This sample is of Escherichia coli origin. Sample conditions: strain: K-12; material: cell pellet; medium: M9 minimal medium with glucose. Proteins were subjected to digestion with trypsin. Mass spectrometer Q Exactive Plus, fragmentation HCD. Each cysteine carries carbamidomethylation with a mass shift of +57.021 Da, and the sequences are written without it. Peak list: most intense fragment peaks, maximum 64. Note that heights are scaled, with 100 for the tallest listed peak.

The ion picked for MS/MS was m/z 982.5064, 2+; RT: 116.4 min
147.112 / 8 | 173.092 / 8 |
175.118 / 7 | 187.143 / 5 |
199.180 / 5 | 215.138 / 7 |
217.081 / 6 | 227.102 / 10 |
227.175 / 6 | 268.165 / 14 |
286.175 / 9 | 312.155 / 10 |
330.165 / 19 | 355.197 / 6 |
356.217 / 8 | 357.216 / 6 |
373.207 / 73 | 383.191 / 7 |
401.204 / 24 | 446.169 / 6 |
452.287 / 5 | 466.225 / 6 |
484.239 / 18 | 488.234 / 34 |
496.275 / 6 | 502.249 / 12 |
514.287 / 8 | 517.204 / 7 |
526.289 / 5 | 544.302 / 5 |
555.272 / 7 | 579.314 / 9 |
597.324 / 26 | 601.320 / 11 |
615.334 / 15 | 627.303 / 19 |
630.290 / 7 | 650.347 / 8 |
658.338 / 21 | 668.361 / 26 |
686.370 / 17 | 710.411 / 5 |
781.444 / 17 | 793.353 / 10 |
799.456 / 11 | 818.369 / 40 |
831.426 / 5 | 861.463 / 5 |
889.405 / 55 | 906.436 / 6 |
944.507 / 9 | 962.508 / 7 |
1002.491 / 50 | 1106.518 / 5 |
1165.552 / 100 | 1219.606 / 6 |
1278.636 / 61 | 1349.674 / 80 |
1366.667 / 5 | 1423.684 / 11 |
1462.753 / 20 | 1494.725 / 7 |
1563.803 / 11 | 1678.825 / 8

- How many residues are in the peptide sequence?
  18 residues.

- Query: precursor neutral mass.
  1962.998 Da, where the mass equals 2 times (m/z − 1.00728).

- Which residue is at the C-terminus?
  Lysine (K)

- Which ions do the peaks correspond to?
  147.11 [y_1]; 373.21 [y_3]; 488.23 [y_4]; 601.32 [y_5]; 658.34 [y_6]; 818.37 [y_7]; 889.41 [y_8]; 1002.49 [y_9]; 1165.55 [y_10]; 1278.64 [y_11]; 1349.67 [y_12]; 1462.75 [y_13]; 1563.80 [y_14]; 1678.83 [y_15]; 173.09 [b_2]; 286.18 [b_3]; 401.20 [b_4]; 502.25 [b_5]; 615.33 [b_6]; 686.37 [b_7]; 799.46 [b_8]; 962.51 [b_9]; 355.20 [y_3-H2O]; 268.17 [b_3-H2O]; 383.19 [b_4-H2O]; 484.24 [b_5-H2O]; 597.32 [b_6-H2O]; 668.36 [b_7-H2O]; 781.44 [b_8-H2O]; 944.51 [b_9-H2O]; 187.14 [TL-CO internal]; 215.14 [TL internal]; 217.08 [DT internal]; 227.10 [PE internal]; 312.16 [TLD-H2O internal]; 330.17 [TLD internal]; 446.17 [CGID internal]

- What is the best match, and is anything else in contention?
  ATLDTLALYLACGIDPEK
Reliability: very strong, 99%

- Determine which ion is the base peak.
  m/z 1165.552 is due to y_10, that is, the last 10 residues (YLACGIDPEK), charge 1+.

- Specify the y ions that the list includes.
  y1, y3, y4, y5, y6, y7, y8, y9, y10, y11, y12, y13, y14 and y15.

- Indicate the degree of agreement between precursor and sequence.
  The error is +0.5 ppm relative to the theoretical m/z of 982.5059.